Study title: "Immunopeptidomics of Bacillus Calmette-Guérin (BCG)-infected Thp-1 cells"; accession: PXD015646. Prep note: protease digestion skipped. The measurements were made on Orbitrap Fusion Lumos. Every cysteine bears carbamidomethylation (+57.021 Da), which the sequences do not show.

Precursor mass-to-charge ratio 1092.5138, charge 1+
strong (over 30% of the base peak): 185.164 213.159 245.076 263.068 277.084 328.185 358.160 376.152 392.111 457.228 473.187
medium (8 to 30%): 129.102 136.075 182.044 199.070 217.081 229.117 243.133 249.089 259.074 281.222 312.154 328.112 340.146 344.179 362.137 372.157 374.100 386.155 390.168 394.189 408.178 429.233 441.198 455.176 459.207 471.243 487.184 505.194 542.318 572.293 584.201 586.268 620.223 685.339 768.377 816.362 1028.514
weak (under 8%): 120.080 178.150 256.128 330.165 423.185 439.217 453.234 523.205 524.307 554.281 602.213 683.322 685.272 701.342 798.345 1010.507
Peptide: VLDELDM(ox)EL [confident, 99%]
Calculated mass: 1091.5056 Da
Error: +0.8 ppm
Bond coverage: 5 of 8
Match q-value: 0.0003
Protein: Gamma-interferon-inducible lysosomal thiol reductase (IFI30, P13284)
Location: 133-141
Measured neutral mass: 1091.507 Da
Residues whose order the peaks leave open: V1-L2, M7-L9
Ions assigned: 185.164 a2; 213.159 b2; 243.133 y2-H2O; 328.185 b3; 344.179 y3-CH4SO; 358.160 LDE internal; 374.100 DM(ox)E-H2O internal; 376.152 LDM(ox) internal; 390.168 y3-H2O; 392.111 DM(ox)E internal; 408.178 y3; 429.233 a4; 439.217 b4-H2O; 457.228 b4; 459.207 y4-CH4SO; 471.243 LDEL internal; 473.187 DELD internal; 505.194 y4-H2O; 523.205 y4; 572.293 y5-CH4SO; 685.339 b6; 768.377 b7-CH4SO; 816.362 y7-CH4SO; 1028.514 prec-CH4SO